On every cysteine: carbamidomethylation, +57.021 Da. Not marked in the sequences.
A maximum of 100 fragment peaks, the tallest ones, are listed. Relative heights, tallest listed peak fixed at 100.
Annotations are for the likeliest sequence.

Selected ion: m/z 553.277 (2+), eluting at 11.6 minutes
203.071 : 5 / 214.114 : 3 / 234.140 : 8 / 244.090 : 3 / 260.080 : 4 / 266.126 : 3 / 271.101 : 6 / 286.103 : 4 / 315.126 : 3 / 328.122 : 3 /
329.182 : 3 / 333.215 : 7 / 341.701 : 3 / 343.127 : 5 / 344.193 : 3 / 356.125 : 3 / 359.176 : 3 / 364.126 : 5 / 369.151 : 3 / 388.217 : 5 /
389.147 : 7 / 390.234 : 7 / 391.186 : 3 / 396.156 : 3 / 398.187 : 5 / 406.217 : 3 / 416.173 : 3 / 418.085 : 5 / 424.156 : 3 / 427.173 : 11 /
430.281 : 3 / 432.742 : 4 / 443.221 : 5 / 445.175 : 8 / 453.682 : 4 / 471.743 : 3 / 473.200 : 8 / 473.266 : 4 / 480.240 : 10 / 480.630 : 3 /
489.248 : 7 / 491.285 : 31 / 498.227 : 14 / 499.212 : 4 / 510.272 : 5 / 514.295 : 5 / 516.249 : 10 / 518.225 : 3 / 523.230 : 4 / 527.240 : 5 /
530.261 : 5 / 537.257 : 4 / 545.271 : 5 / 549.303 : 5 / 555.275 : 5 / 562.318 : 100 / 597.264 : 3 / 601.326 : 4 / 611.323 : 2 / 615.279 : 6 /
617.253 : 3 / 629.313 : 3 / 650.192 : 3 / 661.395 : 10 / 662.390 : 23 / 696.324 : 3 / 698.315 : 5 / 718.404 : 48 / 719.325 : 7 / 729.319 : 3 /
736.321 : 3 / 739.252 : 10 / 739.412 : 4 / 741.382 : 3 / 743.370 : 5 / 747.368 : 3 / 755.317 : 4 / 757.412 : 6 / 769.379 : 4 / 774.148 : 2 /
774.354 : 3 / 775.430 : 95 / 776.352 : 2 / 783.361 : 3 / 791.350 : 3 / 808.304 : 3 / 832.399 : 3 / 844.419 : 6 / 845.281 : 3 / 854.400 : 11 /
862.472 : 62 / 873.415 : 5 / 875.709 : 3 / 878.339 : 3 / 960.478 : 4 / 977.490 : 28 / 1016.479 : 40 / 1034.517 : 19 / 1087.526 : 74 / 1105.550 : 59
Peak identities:
244.090	b3+
329.182	internal GVAT
333.215	y3+
388.217	y9++
390.234	y4+
445.175	b6+
473.266	y5-H2O+
480.240	y11-H2O++
489.248	y11++
491.285	y5+
562.318	y6+
597.264	b8-H2O+
615.279	b8+
661.395	y7+
698.315	b9-H2O+
718.404	y8+
755.317	b10-H2O+
757.412	y9-H2O+
775.430	y9+
854.400	b11-H2O+
862.472	y10+
960.478	y11-NH3+
977.490	y11+
1034.517	y12+
1105.550	precursor+
Proposed peptides:
* AGN[+0.9840]SGGVATGVSK [very high]
Modifications: deamidation on N3
Chemical formula: C44H76N14O19
Monoisotopic mass: 1104.5411 Da
Intensity explained: 55%
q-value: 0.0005
Source protein: Susd and RagB outer membrane lipoprotein (SAMN05444388_10227, A0A1M5IBB6)
Protein positions: 494-506
Taxon: Flavobacterium johnsoniae
Residues the ladder does not order: V11-K13

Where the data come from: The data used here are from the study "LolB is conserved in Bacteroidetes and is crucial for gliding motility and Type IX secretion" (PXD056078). Organism: Flavobacterium johnsoniae. Protein digestion was performed with trypsin. Spectra were acquired on timsTOF Pro.